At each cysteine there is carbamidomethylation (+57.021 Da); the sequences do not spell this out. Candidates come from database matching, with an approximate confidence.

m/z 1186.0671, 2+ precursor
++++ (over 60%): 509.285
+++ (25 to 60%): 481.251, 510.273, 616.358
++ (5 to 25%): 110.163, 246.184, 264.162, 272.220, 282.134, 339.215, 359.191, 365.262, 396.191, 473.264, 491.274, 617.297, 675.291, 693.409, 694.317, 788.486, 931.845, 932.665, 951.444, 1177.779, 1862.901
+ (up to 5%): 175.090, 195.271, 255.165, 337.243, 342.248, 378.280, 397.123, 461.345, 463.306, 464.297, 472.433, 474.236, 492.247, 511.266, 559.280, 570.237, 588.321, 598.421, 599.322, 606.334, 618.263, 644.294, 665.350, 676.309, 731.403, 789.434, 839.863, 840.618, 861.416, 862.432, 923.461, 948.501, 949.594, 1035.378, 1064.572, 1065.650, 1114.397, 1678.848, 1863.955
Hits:
  GSHGGLPSPASSGSQIYGDGSISPR, probability 60%
Precursor neutral mass: 2370.120 Da
Identified fragments: 951.444: y9; 1862.901: y19; 861.416: b10; 599.322: y6-NH3

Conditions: Sample conditions: run type: standard. Fragmentation was carried out by HCD. Source: synthetic peptides.